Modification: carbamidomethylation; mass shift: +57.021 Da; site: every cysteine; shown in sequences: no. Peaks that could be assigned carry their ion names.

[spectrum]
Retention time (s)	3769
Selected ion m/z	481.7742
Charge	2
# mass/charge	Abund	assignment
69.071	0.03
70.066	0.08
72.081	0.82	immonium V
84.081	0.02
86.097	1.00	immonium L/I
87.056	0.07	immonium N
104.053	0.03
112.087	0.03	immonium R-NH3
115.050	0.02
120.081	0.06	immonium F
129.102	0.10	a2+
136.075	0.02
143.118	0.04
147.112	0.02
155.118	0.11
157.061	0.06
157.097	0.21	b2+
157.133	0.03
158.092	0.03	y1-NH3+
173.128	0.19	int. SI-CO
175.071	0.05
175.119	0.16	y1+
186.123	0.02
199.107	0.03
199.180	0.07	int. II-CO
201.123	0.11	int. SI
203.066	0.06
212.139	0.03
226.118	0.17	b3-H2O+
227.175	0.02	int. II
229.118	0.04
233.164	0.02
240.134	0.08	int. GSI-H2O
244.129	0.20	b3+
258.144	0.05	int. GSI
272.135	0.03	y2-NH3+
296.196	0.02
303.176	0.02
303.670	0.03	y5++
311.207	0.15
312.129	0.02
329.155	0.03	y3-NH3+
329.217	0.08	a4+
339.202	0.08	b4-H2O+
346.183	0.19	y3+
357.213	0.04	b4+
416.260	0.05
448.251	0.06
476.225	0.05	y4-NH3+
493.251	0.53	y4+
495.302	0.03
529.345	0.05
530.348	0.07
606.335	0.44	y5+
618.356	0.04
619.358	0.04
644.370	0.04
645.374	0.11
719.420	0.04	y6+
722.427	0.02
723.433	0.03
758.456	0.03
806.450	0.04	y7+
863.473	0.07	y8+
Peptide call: VGSIIFGNR
Estimated confidence: 0.99
Formula: C43H71N13O12
Theoretical neutral mass: 961.5345 Da
Explained intensity: 77%
Protein: Pyridoxal phosphate homeostasis protein (PROSC, A0A8P4GQX9)
Protein positions: 241-249
Protein's organism: Dicentrarchus labrax
Measured neutral mass: 961.534 Da

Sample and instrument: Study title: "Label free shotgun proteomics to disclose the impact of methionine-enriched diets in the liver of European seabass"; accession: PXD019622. Sample organism: Dicentrarchus labrax. Sample conditions: material: liver; time: 85 days of feeding. Proteins were cut into peptides with trypsin. Measurements were performed with Q Exactive as the instrument.